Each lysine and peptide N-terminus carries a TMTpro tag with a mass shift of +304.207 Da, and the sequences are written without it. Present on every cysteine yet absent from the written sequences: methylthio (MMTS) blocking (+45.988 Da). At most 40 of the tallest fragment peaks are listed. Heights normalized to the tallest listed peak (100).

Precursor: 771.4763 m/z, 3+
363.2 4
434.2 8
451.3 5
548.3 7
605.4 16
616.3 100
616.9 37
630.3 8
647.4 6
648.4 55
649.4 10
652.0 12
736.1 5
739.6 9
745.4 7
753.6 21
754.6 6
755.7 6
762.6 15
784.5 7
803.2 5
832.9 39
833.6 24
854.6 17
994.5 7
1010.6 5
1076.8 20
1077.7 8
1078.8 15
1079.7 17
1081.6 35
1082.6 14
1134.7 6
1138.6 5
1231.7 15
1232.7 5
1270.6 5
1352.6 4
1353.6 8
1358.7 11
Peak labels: y1 +K = 451.3, y3 +PG = 605.4, y5 +PK = 1134.7, y6 +P = 1231.7, y6++ = 616.3, y7++ +A = 652.0, y9++ +PA = 736.1, y10++ +P = 784.5, y11++ +P = 832.9, b1 +E = 434.2, b3 +TL = 648.4, b4 +P = 745.4, b7 +PPA = 1010.6, b8 +A = 1081.6, b11++ +PPK = 854.6, b3-H2O = 630.3, b3 isotope = 649.4, b8 isotope = 1082.6, y6 isotope = 1232.7
Putative IDs: {"ETLPPPAAPPKPGK": "99%"}
Mods: only the fixed ones
Theoretical neutral mass: 2311.4085 Da
Precursor error: -0.6 ppm
Share of listed intensity explained: 61%
Cleavages seen: 9 of 13
Protein: Ras-associated and pleckstrin homology domains-containing protein 1 (RAPH1, Q70E73)
Position in protein: 1016-1029
Protein's organism: Homo sapiens

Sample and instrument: The specimen is from Homo sapiens. Peptides were generated by digestion with trypsin. Spectra were acquired by CID fragmentation; the instrument was Orbitrap Fusion Lumos. The fragment scans are low resolution (about ±0.5 m/z).